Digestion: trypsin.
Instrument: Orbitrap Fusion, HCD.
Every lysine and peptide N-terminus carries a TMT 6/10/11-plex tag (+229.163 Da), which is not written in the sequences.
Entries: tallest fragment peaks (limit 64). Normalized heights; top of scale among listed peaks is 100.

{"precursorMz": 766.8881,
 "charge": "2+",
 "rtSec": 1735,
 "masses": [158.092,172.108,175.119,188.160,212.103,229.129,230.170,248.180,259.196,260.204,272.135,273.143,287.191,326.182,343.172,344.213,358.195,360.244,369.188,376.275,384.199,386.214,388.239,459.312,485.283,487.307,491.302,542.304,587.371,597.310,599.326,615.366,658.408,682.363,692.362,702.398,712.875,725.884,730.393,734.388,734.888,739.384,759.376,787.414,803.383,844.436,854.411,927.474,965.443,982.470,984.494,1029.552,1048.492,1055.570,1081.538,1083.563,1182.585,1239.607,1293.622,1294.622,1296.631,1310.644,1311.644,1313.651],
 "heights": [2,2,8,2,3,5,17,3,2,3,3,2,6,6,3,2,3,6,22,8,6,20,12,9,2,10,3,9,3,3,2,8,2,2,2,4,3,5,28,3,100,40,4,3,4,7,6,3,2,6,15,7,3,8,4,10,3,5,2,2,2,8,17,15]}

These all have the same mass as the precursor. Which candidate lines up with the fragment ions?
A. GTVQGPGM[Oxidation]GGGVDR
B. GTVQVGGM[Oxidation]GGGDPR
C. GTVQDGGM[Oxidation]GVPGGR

Pick C, GTVQDGGM[Oxidation]GVPGGR.

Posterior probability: 0.99
Matched peaks: p-CH4SO++ = 734.888, y9-CH4SO+ = 739.384, b5+ = 730.393, y4-NH3+ = 369.188, y4+ = 386.214, tag ion = 230.170, b9-CH4SO+ = 984.494, b2+ = 388.239, b3+ = 487.307, b10-CH4SO+ = 1083.563, y6+ = 542.304, a3+ = 459.312, b4+ = 615.366, y1+ = 175.119, b7+ = 844.436, y11-CH4SO+ = 982.470, b1+ = 287.191, a2+ = 360.244, y10-CH4SO+ = 854.411, a5+ = 702.398, y12-CH4SO+ = 1081.538, y9+ = 803.383, b8-CH4SO+ = 927.474, a4+ = 587.371, b6+ = 787.414, b9+ = 1048.492, internal-PGG = 212.103, y13-CH4SO+ = 1182.585, y3-NH3+ = 272.135, y5+ = 485.283, y1-NH3+ = 158.092, a1+ = 259.196, y8-CH4SO+ = 682.363